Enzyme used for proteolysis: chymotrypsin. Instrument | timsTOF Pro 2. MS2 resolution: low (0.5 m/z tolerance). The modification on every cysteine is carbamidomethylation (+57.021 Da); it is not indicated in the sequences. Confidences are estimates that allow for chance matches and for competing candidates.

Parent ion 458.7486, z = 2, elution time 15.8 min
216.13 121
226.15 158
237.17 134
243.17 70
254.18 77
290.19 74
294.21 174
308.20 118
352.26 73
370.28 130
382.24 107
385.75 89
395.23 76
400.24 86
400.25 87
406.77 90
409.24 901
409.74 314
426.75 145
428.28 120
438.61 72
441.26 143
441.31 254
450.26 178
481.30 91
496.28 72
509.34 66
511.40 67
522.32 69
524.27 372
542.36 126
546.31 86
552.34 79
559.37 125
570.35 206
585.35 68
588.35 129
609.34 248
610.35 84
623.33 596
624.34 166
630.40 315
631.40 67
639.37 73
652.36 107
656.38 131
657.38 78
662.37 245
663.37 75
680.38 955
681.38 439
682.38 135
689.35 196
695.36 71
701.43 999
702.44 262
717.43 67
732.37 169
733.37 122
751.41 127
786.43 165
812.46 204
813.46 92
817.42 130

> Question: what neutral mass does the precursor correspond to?
915.483 Da; that is (m/z − 1.00728) times 2.

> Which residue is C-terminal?
Phenylalanine [F].

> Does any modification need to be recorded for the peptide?
No, none to report.

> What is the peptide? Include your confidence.
VHASLDKF
Reliability: 99%

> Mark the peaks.
294.21 (y2), 409.24 (y3), 522.32 (y4), 609.34 (y5), 680.38 (y6), 817.42 (y7), 237.17 (b2), 308.20 (b3), 395.23 (b4), 623.33 (b6), 751.41 (b7), 662.37 (y6-H2O), 290.19 (b3-H2O), 610.35 (y5 iso1), 624.34 (b6 iso1), 681.38 (y6 iso1)

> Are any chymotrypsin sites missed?
1 left uncut: after L5.

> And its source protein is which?
Hemoglobin subunit alpha (HBA1, P69905), residues 122 to 129; it is shared, with other genes numbering 1.